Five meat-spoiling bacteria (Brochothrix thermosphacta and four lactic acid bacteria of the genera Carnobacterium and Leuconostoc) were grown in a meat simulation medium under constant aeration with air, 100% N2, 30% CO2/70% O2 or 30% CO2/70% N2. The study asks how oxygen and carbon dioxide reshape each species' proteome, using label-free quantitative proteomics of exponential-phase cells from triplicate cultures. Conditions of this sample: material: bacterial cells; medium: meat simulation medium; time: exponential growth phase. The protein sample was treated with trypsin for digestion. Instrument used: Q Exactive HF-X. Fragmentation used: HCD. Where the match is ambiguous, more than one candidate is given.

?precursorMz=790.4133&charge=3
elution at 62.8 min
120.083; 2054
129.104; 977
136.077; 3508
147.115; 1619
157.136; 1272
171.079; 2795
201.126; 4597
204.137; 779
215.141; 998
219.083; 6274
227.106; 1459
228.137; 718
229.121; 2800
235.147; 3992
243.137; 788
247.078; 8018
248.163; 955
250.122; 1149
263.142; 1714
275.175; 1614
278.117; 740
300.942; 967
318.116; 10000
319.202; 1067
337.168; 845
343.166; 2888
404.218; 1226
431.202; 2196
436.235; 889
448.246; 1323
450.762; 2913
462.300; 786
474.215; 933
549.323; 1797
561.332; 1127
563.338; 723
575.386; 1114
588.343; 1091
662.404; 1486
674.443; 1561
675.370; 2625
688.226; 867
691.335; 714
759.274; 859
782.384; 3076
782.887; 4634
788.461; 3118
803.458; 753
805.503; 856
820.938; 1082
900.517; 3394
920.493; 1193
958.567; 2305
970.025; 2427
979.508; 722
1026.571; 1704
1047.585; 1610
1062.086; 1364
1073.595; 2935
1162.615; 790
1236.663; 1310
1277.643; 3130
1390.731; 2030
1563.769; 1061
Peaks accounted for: 147.12 y1 +K; 319.20 y3 +TA; 448.25 y4 +E; 561.33 y5 +I; 803.46 y7 +EI; 900.52 y8 +P; 450.76 y8(2+); 1047.59 y9 +F; 1162.62 y10 +D; 1277.64 y11 +N[+0.9840]; 1390.73 y12 +L; 820.94 y14(2+) +HL; 920.49 y16(2+) +AQ; 970.03 y17(2+) +V; 1026.57 y18(2+) +I; 1062.09 y19(2+) +A; 247.08 b2 +DM; 318.12 b3 +A; 431.20 b4 +I; 979.51 b9; 129.10 y1-H2O; 201.13 y2-NH3; 219.08 a2; 215.14 int EI-CO; 227.11 int PE; 229.12 int LN[+0.9840]; 243.14 int EI; 337.17 int AQH; 436.24 int VAQH; 120.08 imm F
Candidate: DMAIVAQHLLN[+0.9840]DFPEIIETAK
Est. probability: 0.99
Other contenders: none
Mods: deamidation on N11
Calculated monoisotopic mass: 2368.1984 Da
Cleavages seen: 15 of 20
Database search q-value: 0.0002
From protein: serine-type D-Ala-D-Ala carboxypeptidase (CKN69_02330, A0A2R8A463)
Position in protein: 202-222
Species: Carnobacterium divergens
Measured neutral mass: 2368.218 Da